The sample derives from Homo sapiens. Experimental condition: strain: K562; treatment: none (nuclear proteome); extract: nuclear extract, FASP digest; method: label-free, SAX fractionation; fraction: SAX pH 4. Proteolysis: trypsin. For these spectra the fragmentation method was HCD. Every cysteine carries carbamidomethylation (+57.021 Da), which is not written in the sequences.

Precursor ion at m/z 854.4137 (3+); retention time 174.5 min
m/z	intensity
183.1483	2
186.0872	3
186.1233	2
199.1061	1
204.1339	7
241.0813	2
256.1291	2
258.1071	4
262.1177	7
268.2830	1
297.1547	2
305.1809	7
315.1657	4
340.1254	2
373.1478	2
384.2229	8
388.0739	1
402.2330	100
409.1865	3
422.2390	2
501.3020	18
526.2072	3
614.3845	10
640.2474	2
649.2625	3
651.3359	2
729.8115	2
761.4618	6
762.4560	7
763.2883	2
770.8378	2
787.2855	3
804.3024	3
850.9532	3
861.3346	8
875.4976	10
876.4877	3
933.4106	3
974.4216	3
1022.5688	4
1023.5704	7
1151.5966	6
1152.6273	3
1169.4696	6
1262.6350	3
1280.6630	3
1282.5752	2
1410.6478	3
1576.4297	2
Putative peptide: GQGNWNM[Oxidation]GPPGGLQEFNFIVPTGK 0.99
Modifications: oxidation on M7
Molecular formula: C115H169N31O34S
Calculated mass: 2560.2169 Da
Mass error: +0.9 ppm
Intensity explained: 80%
Protein: Far upstream element-binding protein 1 (FUBP1, Q96AE4)
Protein positions: 364-387
Organism: Homo sapiens
Neutral mass: 2560.219 Da
Order not fixed by the main ion series: G1-Q2, G3-M7, P9-G12, G23-K24
Fragment matches: 204.1339 = y2; 305.1809 = y3; 402.2330 = y4; 501.3020 = y5; 614.3845 = y6; 761.4618 = y7; 875.4976 = y8; 1022.5688 = y9; 1151.5966 = y10; 850.9532 = y16^2; 186.0872 = b2; 804.3024 = b7; 861.3346 = b8; 1169.4696 = b12; 1282.5752 = b13; 186.1233 = y2-H2O; 384.2229 = y4-H2O; 1262.6350 = y11-NH3; 340.1254 = b4-NH3; 526.2072 = b5-NH3; 640.2474 = b6-NH3; 787.2855 = b7-NH3; 199.1061 = int PT; 256.1291 = int PTG; 258.1071 = int QE; 262.1177 = int FN; 409.1865 = int FNF; 422.2390 = int PPGGL